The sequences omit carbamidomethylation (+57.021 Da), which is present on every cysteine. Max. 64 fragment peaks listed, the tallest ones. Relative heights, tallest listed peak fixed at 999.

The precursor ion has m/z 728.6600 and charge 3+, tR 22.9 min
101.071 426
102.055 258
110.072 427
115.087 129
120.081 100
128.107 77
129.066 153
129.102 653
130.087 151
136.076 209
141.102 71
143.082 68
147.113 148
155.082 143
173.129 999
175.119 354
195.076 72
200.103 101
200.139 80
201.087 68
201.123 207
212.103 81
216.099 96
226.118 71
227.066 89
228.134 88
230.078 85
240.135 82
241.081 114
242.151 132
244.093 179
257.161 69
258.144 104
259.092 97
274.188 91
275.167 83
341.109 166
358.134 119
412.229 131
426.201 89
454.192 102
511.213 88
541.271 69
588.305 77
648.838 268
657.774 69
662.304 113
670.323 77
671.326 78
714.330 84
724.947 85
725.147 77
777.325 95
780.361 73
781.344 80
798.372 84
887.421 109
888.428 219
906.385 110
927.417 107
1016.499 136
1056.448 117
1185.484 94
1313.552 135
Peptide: TVQDN[+0.9840]LGAAGAEEEQEEHQK
Estimated probability: 0.75
Other contenders: TVQ[+0.9840]DNLGAAGAEEEQEEHQK [0.20]
Protein match: Lymphocyte-specific protein 1 (LSP1, P33241); Protein positions: 150-169; Organism: Homo sapiens
Fragment assignments for the first candidate: 147.11 is y1, 275.17 is y2, 412.23 is y3, 541.27 is y4, 670.32 is y5, 798.37 is y6, 927.42 is y7, 1056.45 is y8, 1185.48 is y9, 1313.55 is y11, 201.12 is b2, 129.10 is y1-H2O, 130.09 is y1-NH3, 257.16 is y2-H2O, 258.14 is y2-NH3, 780.36 is y6-H2O, 781.34 is y6-NH3, 426.20 is b4-H2O, 173.13 is a2, 200.10 is GAA internal, 242.15 is LGA internal, 101.07 is imm. Q, 102.06 is imm. E, 110.07 is imm. H

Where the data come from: The origin of the sample is Homo sapiens. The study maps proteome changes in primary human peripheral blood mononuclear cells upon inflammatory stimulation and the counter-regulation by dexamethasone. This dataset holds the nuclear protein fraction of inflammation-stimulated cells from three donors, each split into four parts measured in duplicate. Recorded for this sample: material: peripheral blood mononuclear cells; treatment: inflammatory stimulation; extract: nuclear proteins; method: Q Exactive LC-MS/MS. Fragmentation method: HCD.